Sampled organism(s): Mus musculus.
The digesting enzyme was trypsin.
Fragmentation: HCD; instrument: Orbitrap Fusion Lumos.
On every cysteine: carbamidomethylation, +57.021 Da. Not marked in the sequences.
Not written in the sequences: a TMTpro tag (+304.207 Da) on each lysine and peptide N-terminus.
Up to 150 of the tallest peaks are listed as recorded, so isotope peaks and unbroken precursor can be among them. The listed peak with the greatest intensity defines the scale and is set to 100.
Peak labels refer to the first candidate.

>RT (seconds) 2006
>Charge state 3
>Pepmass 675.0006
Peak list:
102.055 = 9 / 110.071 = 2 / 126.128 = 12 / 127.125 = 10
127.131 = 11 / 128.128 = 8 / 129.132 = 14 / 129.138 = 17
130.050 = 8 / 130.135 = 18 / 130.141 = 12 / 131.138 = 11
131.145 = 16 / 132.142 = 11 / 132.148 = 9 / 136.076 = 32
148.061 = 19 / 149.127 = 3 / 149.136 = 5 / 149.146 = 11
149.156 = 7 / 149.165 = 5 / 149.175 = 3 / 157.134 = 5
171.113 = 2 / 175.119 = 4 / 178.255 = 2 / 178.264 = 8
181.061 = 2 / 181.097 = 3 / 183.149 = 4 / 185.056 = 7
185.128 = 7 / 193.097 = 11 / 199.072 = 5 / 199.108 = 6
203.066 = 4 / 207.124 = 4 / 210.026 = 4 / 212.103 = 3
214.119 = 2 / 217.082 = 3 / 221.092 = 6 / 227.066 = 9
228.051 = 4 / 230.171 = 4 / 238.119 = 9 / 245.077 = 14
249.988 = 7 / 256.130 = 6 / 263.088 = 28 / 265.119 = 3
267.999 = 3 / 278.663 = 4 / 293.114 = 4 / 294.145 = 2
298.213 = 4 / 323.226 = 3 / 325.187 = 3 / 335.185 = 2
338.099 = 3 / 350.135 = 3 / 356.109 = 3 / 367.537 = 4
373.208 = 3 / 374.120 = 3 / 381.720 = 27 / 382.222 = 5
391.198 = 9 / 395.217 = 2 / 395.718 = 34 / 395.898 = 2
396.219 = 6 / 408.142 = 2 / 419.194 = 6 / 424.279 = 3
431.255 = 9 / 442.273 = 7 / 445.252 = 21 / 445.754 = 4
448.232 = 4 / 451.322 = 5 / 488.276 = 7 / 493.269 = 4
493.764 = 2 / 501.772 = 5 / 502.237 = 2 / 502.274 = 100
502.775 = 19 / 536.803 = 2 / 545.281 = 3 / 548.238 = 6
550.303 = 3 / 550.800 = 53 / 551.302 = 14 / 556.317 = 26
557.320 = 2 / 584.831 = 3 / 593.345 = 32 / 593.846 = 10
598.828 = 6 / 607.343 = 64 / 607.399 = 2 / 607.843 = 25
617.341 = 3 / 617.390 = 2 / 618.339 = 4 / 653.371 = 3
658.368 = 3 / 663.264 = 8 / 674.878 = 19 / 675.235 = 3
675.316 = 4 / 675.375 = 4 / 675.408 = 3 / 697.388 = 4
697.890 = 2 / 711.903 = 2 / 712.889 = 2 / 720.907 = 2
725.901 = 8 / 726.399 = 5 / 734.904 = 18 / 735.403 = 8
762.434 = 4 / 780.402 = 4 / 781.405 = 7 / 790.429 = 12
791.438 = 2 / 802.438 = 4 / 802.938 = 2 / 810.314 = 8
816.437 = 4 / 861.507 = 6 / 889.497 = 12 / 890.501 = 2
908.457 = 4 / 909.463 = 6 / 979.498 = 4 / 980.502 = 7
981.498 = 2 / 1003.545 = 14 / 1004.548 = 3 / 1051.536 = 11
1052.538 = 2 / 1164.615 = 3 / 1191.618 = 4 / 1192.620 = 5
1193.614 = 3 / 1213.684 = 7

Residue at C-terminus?
Glutamate, i.e. E.

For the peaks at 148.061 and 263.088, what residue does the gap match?
With a residue mass of 115.027, aspartate (D) matches the gap of 115.027.

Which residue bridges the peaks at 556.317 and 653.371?
The spacing of 97.054 matches proline (P), whose residue mass is 97.053.

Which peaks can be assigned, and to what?
148.061 is y1+, 263.088 is y2+, 810.314 is y7+, 442.273 is b1+, 556.317 is b2+, 278.663 is b2++, 653.371 is b3+, 790.429 is b4+, 395.718 is b4++, 889.497 is b5+, 445.252 is b5++, 1003.545 is b6+, 502.274 is b6++, 550.800 is b7++, 1213.684 is b8+, 607.343 is b8++, 734.904 is b11++, 816.437 is b12++, 130.050 is y1-H2O+, 245.077 is y2-H2O+, 374.120 is y3-H2O+, 493.269 is b6-H2O++, 493.764 is b6-NH3++, 598.828 is b8-NH3++, 697.388 is b10-H2O++, 725.901 is b11-H2O++, 762.434 is a4+, 861.507 is a5+, 171.113 is internal-PT-CO, 181.097 is internal-PT-H2O, 193.097 is internal-GY-CO, 199.108 is internal-PT, 212.103 is internal-NP, 214.119 is internal-VN, 221.092 is internal-GY, 238.119 is internal-PTG-H2O, 256.130 is internal-PTG, 265.119 is internal-YE-CO, 293.114 is internal-YE, 325.187 is internal-NPL, 350.135 is internal-GYE, 408.142 is internal-YED, 419.194 is internal-PTGY, 448.232 is internal-NPHV, 545.281 is internal-PHVNP, 548.238 is internal-PTGYE, 658.368 is internal-PHVNPL, 663.264 is internal-PTGYED, 102.055 is immonium E, 110.071 is immonium H, 136.076 is immonium Y, 126.128 is reporter ion, 127.125 is reporter ion, 127.131 is reporter ion, 128.128 is reporter ion, 129.132 is reporter ion, 129.138 is reporter ion, 130.135 is reporter ion, 130.141 is reporter ion, 131.138 is reporter ion, 131.145 is reporter ion, 132.142 is reporter ion, 132.148 is reporter ion, 396.219 is b4++ iso1, 445.754 is b5++ iso1, 502.775 is b6++ iso1, 551.302 is b7++ iso1, 557.320 is b2+ iso1, 607.843 is b8++ iso1, 697.890 is b10-H2O++ iso1, 726.399 is b11-H2O++ iso1, 735.403 is b11++ iso1, 791.438 is b4+ iso1, 890.501 is b5+ iso1, 1004.548 is b6+ iso1

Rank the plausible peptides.
HNPHVNPLPTGYEDE
How sure: secure, 99%

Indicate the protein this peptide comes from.
Cytochrome c oxidase subunit 6A1, mitochondrial (Cox6a1, P43024), residues 97 to 111.